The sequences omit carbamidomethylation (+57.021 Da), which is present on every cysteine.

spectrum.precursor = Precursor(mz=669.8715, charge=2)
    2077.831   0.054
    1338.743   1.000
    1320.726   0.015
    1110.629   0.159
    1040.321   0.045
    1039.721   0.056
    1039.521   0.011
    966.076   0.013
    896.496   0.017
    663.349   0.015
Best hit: LDAFLVLEQLR and a sodium ion in place of a proton (+21.982 Da), position not fixed by the fragments
Probability: 40%
Precursor neutral mass: 1337.728 Da
Identified fragments: y5-NH3 (663.349); y9 (1110.629); prec (1338.743)

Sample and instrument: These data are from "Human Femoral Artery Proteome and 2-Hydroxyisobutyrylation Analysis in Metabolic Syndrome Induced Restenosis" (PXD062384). Sample from Homo sapiens. Digestion protease: trypsin. Instrument for these spectra: timsTOF Pro. Where isotope peaks gave a fragment's charge, it was converted to its singly charged m/z.